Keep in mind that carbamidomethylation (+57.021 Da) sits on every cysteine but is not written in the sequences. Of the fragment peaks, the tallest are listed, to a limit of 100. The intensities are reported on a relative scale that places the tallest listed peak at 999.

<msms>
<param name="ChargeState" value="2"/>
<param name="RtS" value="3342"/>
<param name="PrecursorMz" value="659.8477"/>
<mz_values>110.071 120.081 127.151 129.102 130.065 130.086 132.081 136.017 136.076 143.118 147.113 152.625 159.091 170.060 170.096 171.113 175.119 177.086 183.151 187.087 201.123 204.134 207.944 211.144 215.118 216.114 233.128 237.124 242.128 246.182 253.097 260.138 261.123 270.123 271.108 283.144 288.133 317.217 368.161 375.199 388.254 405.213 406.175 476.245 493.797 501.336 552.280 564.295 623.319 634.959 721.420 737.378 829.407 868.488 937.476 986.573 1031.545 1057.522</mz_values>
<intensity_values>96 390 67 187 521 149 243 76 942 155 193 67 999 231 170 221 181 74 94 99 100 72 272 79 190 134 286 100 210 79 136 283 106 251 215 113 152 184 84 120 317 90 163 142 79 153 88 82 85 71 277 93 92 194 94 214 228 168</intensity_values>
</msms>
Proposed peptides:
1) WTYFGYLAAVK, 99%
Formula: C67H91N13O15; Calculated mass: 1317.6758 Da; Error: +3.9 ppm; Bonds covered: 8 of 10; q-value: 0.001; Observed mass: 1317.681 Da; Termini: one end was not made by the enzyme; Order taken from the database: W1-T2, G5-Y6
Assigned peaks:
| m/z | ion |
|---|---|
| 120.08 | imm(F) |
| 129.10 | y1-H2O |
| 130.09 | y1-NH3 |
| 136.08 | imm(Y) |
| 143.12 | internal AV-CO |
| 147.11 | y1 |
| 159.09 | imm(W) |
| 171.11 | internal AV |
| 246.18 | y2 |
| 260.14 | a2 |
| 270.12 | b2-H2O |
| 288.13 | b2 |
| 317.22 | y3 |
| 368.16 | internal YFG |
| 388.25 | y4 |
| 405.21 | internal GYLA |
| 501.34 | y5 |
| 721.42 | y7 |
| 868.49 | y8 |
| 1031.55 | y9 |

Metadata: The digestion used trypsin. The instrument in this experiment was Q Exactive; ions were fragmented by HCD.